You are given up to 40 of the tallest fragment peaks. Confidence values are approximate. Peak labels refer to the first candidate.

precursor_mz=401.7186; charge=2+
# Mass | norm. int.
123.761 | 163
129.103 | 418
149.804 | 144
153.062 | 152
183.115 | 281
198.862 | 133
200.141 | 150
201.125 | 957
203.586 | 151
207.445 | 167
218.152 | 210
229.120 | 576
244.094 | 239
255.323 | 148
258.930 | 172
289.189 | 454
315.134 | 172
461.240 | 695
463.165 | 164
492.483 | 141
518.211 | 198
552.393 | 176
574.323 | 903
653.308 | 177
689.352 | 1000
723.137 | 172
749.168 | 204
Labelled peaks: y2 +AK 218.152, y3 +A 289.189, y5 +GD 461.240, y6 +I 574.323, y7 +D 689.352, b2 +ID 229.120, y1-H2O 129.103, y2-H2O 200.141, a2 201.125, int. GDA 244.094, int. GDAA 315.134
Peptide: IDIGDAAK (very strong, 99%)
Chemical formula: C34H59N9O13 | Calculated monoisotopic mass: 801.4232 Da | Error: -0.7 ppm | Explained intensity: 68% | Bond coverage: 5 of 7 | Order not fixed by the main ion series: G4-D5, A7-K8

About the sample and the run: Sample from Trichoplusia ni. The protein sample was treated with trypsin for digestion. Instrument: Orbitrap Exploris 480; fragmentation: HCD.